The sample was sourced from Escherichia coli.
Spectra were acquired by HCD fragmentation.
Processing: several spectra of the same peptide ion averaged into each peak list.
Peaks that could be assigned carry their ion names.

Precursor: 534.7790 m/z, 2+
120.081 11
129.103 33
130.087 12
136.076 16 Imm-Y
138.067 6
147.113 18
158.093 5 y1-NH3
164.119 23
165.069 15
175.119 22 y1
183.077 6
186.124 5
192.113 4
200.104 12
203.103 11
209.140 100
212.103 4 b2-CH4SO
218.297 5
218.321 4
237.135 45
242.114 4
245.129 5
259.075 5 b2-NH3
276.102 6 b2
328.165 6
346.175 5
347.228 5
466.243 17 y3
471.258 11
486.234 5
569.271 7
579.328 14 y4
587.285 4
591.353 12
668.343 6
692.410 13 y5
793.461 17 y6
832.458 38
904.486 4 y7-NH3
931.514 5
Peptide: M[Oxidation]QTLIYQR - 0.99
PTMs: oxidation on M1 | Monoisotopic mass: 1067.5434 Da | Bond coverage: 5 of 7